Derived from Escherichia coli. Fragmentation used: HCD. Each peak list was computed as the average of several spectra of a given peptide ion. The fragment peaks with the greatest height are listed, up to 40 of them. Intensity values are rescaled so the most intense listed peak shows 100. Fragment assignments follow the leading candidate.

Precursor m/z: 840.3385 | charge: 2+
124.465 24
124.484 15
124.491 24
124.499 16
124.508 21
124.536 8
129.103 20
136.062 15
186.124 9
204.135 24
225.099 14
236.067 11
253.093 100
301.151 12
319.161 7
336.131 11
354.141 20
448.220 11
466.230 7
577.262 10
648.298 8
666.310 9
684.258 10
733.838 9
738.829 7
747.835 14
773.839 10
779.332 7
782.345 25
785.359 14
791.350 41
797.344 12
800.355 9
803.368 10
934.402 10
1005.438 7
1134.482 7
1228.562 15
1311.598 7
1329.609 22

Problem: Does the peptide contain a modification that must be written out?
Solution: Yes, it has phosphorylation on H8.

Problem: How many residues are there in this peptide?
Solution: 14 residues.

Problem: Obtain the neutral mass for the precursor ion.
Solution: 1678.662 Da, found by subtracting 1.00728 from the m/z and multiplying the difference by 2.

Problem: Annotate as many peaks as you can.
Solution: 129.103: y1-H2O, 186.124: y2-H2O, 204.135: y2, 225.099: a2, 253.093: b2, 301.151: y3-H2O, 319.161: y3, 336.131: b3-H2O, 354.141: b3, 448.220: y4-H2O, 466.230: y4, 577.262: y5-H2O, 648.298: y6-H2O, 666.310: y6, 684.258: b6, 779.332: b7-H2O, 791.350: prec-H3PO4++, 797.344: b7

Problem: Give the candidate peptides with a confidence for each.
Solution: DHTSDQLH(ph)AEFDGK
How sure: 99%
Could also be: nothing close

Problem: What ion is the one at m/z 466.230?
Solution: The identity of the m/z 466.230 peak is y4: the last 4 residues (FDGK), charge 1+.

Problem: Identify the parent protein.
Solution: Lysine--tRNA ligase (lysS, P0A8N3), residues 43 to 56.